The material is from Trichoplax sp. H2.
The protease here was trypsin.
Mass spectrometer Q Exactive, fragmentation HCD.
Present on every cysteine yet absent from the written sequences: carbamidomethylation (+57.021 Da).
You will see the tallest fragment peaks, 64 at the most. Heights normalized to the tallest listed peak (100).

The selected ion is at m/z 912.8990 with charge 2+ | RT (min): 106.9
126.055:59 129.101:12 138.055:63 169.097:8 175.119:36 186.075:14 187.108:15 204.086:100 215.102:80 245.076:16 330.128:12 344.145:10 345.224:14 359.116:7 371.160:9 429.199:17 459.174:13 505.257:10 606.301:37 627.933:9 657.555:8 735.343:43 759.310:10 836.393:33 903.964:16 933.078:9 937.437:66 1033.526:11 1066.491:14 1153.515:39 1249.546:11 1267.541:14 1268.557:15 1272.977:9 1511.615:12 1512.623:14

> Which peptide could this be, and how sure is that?
1. VDVDENSETTETCGIR, 99%

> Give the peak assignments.
ion	m/z
y1	175.119
a2	187.108
b2	215.102
internal DE	245.076
internal DVD	330.128
internal VDE	344.145
y3	345.224
internal DEN	359.116
b4	429.199
internal DVDE	459.174
y4	505.257
y5	606.301
y6	735.343
b7	759.310
y7	836.393
y8	937.437
y9	1066.491
y10	1153.515
y11-H2O	1249.546
y11	1267.541
y13	1511.615
y13+i	1512.623

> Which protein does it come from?
Thioredoxin (TRIADDRAFT_62226, B3SD68, Trichoplax adhaerens), residues 60 to 75.

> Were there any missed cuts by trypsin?
Zero missed sites.